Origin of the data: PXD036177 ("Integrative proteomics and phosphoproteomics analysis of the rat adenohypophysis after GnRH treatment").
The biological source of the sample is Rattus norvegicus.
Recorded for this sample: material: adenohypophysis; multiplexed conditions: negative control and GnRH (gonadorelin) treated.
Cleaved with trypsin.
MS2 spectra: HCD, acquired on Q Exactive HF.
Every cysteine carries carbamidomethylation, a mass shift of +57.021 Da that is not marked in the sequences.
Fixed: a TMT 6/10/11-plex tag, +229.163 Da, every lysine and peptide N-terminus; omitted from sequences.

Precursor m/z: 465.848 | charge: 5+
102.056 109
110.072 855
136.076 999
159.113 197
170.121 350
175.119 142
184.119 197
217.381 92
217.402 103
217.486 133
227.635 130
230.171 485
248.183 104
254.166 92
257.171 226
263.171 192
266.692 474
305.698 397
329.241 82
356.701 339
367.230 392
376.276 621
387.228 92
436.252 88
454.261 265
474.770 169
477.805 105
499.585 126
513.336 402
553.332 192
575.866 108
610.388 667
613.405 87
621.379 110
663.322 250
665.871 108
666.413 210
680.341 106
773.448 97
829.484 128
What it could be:
* HSVIYHEDDINYPHK - near certain
PTMs: only the fixed ones
Calculated monoisotopic mass: 2324.1955 Da
Intensity explained: 72%
Bonds covered: 11 of 14
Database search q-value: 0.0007
Protein: Disintegrin and metalloproteinase domain-containing protein 10 (Adam10, Q10743)
Position in protein: 152-166
Measured neutral mass: 2324.204 Da
Ion assignments:
mz,ion
376.276,y1+
513.336,y2+
257.171,y2++
610.388,y3+
305.698,y3++
773.448,y4+
387.228,y4++
680.341,y9++
499.585,y10+++
367.230,b1+
184.119,b1++
454.261,b2+
227.635,b2++
553.332,b3+
666.413,b4+
829.484,b5+
663.322,b9++
436.252,b2-H2O+
474.770,b6-H2O++
102.056,imm. E
110.072,imm. H
136.076,imm. Y
230.171,tag ion